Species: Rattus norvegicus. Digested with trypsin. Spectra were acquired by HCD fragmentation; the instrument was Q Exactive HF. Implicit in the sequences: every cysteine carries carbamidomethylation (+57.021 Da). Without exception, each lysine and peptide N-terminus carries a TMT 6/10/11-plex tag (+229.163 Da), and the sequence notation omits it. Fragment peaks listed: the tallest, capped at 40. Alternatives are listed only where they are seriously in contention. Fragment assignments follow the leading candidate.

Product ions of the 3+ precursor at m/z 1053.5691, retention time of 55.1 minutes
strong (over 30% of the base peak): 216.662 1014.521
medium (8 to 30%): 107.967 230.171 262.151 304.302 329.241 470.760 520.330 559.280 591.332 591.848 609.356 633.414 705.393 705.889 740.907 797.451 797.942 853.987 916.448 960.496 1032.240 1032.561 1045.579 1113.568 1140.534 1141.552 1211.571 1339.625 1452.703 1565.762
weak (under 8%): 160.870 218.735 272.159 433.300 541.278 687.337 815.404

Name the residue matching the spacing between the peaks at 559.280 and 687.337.
With a residue mass of 128.059, glutamine (Q) matches the gap of 128.057.

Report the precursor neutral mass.
Taking the proton mass 1.00728 off the m/z and then multiplying by 3 gives 3157.685 Da.

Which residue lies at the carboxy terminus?
Arginine (R).

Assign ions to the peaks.
262.15 y2 +SR; 559.28 y5 +PAE; 687.34 y6 +Q; 815.40 y7 +Q; 916.45 y8 +T; 1140.53 y10 +SH; 1211.57 y11 +A; 1339.63 y12 +Q; 1452.70 y13 +I; 609.36 b3 +EHL; 470.76 b6 2+ +LM[Oxidation]A; 591.33 b9 2+ +LAG; 705.39 b11 2+ +ID; 740.91 b12 2+ +A; 797.45 b13 2+ +L; 853.99 b14 2+ +L; 541.28 y5-H2O; 1032.24 prec-CH4SO 3+; 230.17 intact tag; 705.89 b11 2+ isotope

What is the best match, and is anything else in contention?
EHLLM[Oxidation]ALAGIDALLIQASHTQQPAESR
Match confidence: near certain